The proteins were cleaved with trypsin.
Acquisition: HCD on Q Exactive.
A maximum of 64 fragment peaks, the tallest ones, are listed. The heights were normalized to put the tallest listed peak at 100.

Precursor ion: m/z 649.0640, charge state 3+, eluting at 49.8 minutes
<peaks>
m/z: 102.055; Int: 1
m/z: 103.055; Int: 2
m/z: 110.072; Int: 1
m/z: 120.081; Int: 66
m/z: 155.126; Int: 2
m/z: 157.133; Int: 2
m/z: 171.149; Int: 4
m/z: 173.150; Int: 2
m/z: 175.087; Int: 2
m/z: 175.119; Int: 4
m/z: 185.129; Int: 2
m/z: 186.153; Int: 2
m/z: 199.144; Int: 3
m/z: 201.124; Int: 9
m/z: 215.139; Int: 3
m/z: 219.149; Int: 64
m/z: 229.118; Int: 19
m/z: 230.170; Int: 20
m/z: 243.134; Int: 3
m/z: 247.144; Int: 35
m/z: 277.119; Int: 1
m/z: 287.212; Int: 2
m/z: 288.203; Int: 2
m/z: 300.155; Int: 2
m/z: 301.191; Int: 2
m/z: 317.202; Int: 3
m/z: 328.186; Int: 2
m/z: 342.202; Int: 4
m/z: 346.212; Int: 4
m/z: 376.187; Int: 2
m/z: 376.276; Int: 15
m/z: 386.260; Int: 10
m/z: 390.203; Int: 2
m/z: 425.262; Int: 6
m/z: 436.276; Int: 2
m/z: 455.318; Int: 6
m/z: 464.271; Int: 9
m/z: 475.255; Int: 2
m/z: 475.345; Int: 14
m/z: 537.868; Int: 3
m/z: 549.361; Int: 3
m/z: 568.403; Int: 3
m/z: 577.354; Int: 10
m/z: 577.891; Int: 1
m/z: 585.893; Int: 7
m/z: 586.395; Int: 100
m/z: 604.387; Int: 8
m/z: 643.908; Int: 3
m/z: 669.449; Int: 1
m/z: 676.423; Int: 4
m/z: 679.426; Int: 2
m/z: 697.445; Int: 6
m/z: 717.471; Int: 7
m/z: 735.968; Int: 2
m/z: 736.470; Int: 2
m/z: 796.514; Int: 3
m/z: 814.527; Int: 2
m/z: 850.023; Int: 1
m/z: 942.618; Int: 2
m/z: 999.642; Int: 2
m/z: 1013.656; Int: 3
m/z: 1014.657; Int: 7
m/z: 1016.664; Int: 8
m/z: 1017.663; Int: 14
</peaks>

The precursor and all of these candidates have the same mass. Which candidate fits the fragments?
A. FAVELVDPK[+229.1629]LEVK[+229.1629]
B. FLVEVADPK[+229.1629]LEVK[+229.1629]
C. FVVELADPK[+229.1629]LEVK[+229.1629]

Select C (FVVELADPK[+229.1629]LEVK[+229.1629]). The number of matched b and y ions is 7 for A, 8 for B and 13 for C.

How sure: high
Fragment ions: 102.055 imm. E, 120.081 imm. F, 157.133 internal LA-CO, 171.149 internal VV-CO, 185.129 internal LA, 199.144 internal VV, 201.124 internal VE-CO, 215.139 internal EL-CO, 219.149 a2, 229.118 internal VE, 230.170 tag ion, 243.134 internal EL, 247.144 b2, 300.155 internal LAD, 328.186 internal VVE, 342.202 internal VEL, 346.212 b3, 376.276 y1, 455.318 internal PK[+229.1629], 475.255 b4, 475.345 y2, 537.868 y5^2, 568.403 internal PK[+229.1629]L, 586.395 y6^2, 604.387 y3, 643.908 y7^2, 679.426 y8^2, 697.445 internal PK[+229.1629]LE, 717.471 y4, 735.968 y9^2, 736.470 y9^2 13C, 796.514 internal PK[+229.1629]LEV, 850.023 y11^2